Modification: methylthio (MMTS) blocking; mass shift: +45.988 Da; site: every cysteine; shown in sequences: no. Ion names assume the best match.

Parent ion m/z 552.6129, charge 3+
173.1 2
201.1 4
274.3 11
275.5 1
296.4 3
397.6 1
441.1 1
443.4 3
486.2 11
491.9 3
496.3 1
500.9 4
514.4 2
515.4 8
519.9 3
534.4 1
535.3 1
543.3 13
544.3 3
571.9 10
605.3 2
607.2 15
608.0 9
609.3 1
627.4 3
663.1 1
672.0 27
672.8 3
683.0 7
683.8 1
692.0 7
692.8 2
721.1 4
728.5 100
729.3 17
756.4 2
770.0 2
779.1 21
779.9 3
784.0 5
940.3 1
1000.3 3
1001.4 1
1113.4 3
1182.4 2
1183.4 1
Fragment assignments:
y2 +VR	274.3
y5 +PGD	543.3
y9^2	515.4
y10^2 +L	571.9
y11^2 +A	607.2
y12^2 +E	672.0
y13^2 +L	728.5
y14^2 +T	779.1
y14^3	519.9
b2 +VT	201.1
b4 +LE	443.4
b5 +A	514.4
b6 +L	627.4
b9 +CSH	1000.3
b9^2	500.9
b10 +L	1113.4
b13^2 +PGD	692.0
y14-18^2	770.0
b9-18^2	491.9
b13-18^2	683.0
y13^3 or a5	486.2
y5 M+1	544.3
b9 M+1	1001.4
Shortlist:
1. VTLEALCSHLPGDVR (prob. 0.99)
Modified residues: only the fixed ones | Chemical formula: C70H118N20O22S2 | Intensity explained: 80% | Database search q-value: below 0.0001 | From protein: Saposin (BEMITA_LOCUS640, A0A9N9ZWN8) | Precursor neutral mass: 1654.817 Da

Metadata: Biological source: Bemisia tabaci. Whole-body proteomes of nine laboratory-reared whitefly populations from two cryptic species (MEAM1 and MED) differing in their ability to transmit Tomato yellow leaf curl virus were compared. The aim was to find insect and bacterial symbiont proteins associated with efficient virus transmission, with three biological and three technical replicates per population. Sample conditions: material: whole adult insects; medium: cotton seedlings. Proteolytic enzyme: trypsin. The instrument in this experiment was LTQ Orbitrap Velos. Expect fragment mass errors of up to 0.5 m/z.